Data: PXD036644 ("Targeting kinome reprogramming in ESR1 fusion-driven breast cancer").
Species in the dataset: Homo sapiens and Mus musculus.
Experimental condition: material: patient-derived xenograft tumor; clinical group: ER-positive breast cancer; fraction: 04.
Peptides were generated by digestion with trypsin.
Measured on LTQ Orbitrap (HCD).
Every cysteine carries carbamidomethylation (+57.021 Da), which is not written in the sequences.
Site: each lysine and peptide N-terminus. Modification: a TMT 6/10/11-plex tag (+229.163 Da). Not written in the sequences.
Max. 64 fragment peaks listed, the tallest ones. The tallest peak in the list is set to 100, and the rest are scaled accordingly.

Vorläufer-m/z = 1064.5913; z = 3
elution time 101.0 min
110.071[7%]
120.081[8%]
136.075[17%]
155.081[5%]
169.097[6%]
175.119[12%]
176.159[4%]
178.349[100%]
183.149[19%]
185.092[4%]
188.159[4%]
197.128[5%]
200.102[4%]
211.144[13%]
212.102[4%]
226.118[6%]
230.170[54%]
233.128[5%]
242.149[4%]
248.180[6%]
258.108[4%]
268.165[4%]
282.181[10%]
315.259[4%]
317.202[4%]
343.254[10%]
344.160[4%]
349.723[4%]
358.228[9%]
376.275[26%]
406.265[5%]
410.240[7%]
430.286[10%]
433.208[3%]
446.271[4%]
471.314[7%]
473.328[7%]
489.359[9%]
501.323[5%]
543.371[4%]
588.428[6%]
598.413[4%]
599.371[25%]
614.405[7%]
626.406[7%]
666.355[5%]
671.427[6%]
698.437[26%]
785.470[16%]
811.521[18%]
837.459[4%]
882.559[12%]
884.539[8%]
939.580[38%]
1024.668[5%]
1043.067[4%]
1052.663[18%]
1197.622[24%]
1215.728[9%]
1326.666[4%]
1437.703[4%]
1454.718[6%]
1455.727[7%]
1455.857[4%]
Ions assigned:
- 175.119: y1
- 446.271: y4
- 666.355: y6
- 1197.622: y11
- 1326.666: y12
- 1454.718: y13
- 358.228: b1
- 471.314: b2
- 599.371: b3
- 698.437: b4
- 811.521: b5
- 882.559: b6
- 939.580: b7
- 1052.663: b8
- 1215.728: b9
- 1437.703: y13-NH3
- 1024.668: a8
- 242.149: internal LAG
- 282.181: internal PIA
- 410.240: internal PIAQ
- 433.208: internal PYTA
- 136.075: imm Y
- 230.170: intact tag
- 1455.727: y13 13C
Interpretation: QLQVLAGIYPIAQIQEPYTAVGYLASR, probability 99%
Modifications: only the fixed ones
Elemental formula: C145[13C]4H236N35[15N]O41
Theoretical neutral mass: 3190.7593 Da
Precursor mass error: -2.3 ppm
Cleavages seen: 15 of 26
Taxon: Homo sapiens
Measured neutral mass: 3190.752 Da
Residues whose order the peaks leave open: P10-I14, P17-V21, G22-Y23, L24-S26